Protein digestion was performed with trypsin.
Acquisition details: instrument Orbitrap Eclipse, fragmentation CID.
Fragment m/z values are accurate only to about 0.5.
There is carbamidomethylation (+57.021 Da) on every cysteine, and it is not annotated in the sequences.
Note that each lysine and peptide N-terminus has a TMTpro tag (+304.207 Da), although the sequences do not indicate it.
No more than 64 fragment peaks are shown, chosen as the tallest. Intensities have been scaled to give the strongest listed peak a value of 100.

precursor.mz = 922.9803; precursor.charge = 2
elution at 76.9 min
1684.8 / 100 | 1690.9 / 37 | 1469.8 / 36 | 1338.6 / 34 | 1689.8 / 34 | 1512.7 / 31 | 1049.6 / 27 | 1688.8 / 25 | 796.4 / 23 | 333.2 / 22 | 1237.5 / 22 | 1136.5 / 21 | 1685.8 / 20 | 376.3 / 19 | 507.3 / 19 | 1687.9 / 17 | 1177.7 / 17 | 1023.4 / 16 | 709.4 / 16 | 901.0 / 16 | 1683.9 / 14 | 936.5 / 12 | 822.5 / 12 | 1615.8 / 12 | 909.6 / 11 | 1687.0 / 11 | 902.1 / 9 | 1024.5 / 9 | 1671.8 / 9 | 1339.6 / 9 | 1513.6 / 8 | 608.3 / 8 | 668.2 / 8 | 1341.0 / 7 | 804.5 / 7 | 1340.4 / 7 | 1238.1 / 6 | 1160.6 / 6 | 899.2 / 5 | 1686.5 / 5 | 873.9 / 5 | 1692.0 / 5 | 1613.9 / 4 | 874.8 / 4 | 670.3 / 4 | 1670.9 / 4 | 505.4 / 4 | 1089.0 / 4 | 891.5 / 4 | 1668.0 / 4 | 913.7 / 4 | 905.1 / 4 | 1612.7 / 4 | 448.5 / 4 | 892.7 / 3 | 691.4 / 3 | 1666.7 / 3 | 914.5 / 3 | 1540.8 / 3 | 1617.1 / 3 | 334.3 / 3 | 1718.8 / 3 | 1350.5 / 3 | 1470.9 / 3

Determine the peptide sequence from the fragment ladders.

The precursor, m/z 922.9803 with charge state 2+, has neutral mass 1843.946 Da.

y ladder from the C-terminus, baseline water + proton = 19.018:
y 333.2: +314.2 = a gap (could be Q + W, in either order)
y 505.4: +172.2 = a gap (could be A + T, or D + G, in either order)
y 668.2: +162.8 = Y
y 796.4: +128.2 = Q
y 909.6: +113.2 = L/I
y 1023.4: +113.8 = N
y 1136.5: +113.1 = L/I
y 1237.5: +101.0 = T
y 1338.6: +101.1 = T
y 1469.8: +131.2 = M
The whole peptide (MH+) lies 375.2 above the last y ion, matching A with the terminal +304.21

b ladder from the N-terminus, baseline proton = 1.007:
b1 376.3: +375.3 = A with the terminal +304.21
b2 507.3: +131.0 = M
b3 608.3: +101.0 = T
b4 709.4: +101.1 = T
b5 822.5: +113.1 = L/I
b6 936.5: +114.0 = N
b7 1049.6: +113.1 = L/I
b8 1177.7: +128.1 = Q
b 1512.7: +335.0 = a gap (residues unknown)
b 1670.9: +158.2 = a gap (could be A + S, or G + T, in either order)
From: last b ion; to: whole peptide (MH+ - H2O); difference: 156.0 = R

So far the sequence reads AMTTLNLQY[172.2][158.2]R, with masses in place of the unread parts. Mass does not tell L from I, so L stands for either.

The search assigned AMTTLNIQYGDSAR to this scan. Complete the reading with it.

- GD: calculated 172.048, observed 172.2
- SA: calculated 158.069, observed 158.2
Its calculated mass is 1843.942 Da, and the precursor gives 1843.946.

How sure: high, 99%
Fragment matches: 1469.8 -> y13 | 1338.6 -> y12 | 1512.7 -> b11 | 1049.6 -> b7 | 796.4 -> y7 | 333.2 -> y3 | 1237.5 -> y11 | 1136.5 -> y10 | 376.3 -> b1 | 507.3 -> b2 | 1177.7 -> b8 | 1023.4 -> y9 | 709.4 -> b4 | 936.5 -> b6 | 822.5 -> b5 | 909.6 -> y8 | 1024.5 -> y9 isotope | 1339.6 -> y12 isotope | 1513.6 -> b11 isotope | 608.3 -> b3 | 668.2 -> y6 | 804.5 -> b5-H2O | 1160.6 -> b8-NH3 | 1670.9 -> b13 | 505.4 -> y5 | 891.5 -> y8-H2O | 691.4 -> b4-H2O | 1470.9 -> y13 isotope